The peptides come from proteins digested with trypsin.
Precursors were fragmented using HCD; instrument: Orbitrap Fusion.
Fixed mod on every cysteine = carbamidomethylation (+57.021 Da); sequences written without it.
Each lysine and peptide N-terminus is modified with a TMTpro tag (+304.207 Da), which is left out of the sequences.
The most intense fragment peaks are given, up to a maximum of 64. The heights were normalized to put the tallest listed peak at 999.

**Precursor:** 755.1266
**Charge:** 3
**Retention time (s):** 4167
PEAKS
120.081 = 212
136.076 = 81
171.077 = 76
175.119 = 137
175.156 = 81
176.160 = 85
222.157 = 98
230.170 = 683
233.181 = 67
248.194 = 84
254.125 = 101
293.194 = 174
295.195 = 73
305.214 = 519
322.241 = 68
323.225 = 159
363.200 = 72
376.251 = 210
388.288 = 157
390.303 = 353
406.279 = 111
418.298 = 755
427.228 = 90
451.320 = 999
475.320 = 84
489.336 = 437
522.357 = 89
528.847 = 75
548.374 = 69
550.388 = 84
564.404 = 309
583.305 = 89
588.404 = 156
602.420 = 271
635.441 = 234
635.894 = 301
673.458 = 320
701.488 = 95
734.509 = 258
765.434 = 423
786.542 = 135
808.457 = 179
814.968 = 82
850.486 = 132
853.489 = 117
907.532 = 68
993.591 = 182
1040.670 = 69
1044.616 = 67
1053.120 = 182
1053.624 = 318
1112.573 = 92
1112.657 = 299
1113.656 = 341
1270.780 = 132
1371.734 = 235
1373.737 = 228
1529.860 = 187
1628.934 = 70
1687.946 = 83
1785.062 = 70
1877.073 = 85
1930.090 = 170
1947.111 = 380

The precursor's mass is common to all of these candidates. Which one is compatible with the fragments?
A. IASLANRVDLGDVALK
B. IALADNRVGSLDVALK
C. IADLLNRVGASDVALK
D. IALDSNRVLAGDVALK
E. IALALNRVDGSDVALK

E = IALALNRVDGSDVALK. Looking at matched b and y ions, we get 11 for A, 13 for B, 11 for C, 12 for D and 18 for E.

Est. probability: 0.99
Interpreted peaks:
cleaved tag	305.214
a1	390.303
b1	418.298
y1	451.320
b2	489.336
b7++	528.847
y2	564.404
b3	602.420
y3	635.441
b9++	635.894
b4	673.458
y4	734.509
b12++	765.434
b5	786.542
b13++	814.968
b14++	850.486
y7	993.591
b9	1270.780
b12	1529.860
b13	1628.934